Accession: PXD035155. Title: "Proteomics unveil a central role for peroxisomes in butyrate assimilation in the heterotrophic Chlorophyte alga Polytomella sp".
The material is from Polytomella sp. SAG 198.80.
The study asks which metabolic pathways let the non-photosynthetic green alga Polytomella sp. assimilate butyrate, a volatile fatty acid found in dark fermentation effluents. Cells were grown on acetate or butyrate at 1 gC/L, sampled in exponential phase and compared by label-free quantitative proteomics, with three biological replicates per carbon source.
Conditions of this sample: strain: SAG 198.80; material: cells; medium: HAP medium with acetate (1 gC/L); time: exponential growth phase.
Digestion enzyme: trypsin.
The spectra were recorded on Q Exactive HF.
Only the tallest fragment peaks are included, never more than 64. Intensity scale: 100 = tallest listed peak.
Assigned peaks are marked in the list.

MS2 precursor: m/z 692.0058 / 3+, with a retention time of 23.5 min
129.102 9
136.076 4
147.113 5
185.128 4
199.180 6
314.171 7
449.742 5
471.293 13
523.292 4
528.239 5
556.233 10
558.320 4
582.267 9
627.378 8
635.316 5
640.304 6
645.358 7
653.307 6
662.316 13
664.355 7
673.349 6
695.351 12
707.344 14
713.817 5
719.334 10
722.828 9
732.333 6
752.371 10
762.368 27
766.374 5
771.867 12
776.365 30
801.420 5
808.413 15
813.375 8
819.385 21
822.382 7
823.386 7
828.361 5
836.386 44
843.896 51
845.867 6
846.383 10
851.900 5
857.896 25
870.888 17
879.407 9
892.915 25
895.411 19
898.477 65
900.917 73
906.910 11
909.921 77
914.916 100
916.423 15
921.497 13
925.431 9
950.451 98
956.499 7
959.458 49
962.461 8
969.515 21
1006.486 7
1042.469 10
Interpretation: no peptide assigned
Neutral mass: 2072.996 Da